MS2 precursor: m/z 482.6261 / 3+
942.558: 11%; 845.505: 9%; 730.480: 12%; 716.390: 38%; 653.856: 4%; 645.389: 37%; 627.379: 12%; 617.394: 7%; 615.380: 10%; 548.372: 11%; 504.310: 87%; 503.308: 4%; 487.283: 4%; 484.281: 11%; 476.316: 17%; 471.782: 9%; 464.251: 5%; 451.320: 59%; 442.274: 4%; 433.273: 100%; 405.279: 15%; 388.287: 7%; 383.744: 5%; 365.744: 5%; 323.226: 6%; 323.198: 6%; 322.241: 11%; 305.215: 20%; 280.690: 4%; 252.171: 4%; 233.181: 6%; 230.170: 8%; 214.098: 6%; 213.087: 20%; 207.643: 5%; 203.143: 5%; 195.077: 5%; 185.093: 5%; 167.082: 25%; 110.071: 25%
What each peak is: 451.320 [y1 +K[TMTpro]]; 942.558 [y5]; 471.782 [y5(2+)]; 433.273 [b1 +[TMTpro]-Q]; 504.310 [b2 +A]; 617.394 [b3 +L]; 487.283 [b2-17]; 405.279 [a1]; 476.316 [a2]; 305.215 [intact tag]
What it could be:
* [TMTpro]-QALYQSK[TMTpro] (fairly confident)
Modified residues: a TMTpro tag on the N-terminus and a TMTpro tag on K7
Elemental formula: C53[13C]14H110N12[15N]4O18
Calculated mass: 1444.8535 Da
Precursor error: +2.0 ppm
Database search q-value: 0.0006
Taxon: Homo sapiens
Precursor neutral mass: 1444.856 Da

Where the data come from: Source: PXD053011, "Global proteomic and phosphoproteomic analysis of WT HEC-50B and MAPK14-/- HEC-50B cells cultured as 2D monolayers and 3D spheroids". Species: Homo sapiens. Experimental condition: strain: HEC-50B; material: cells; time: 12 days culture; extract: phosphopeptides (Fe-NTA enrichment); mixed conditions: wild type and MAPK14 knockout, 2D monolayer and 3D spheroid; fraction: 3. The protein sample was treated with trypsin for digestion. The instrument was Orbitrap Exploris 480, and the fragmentation method was HCD.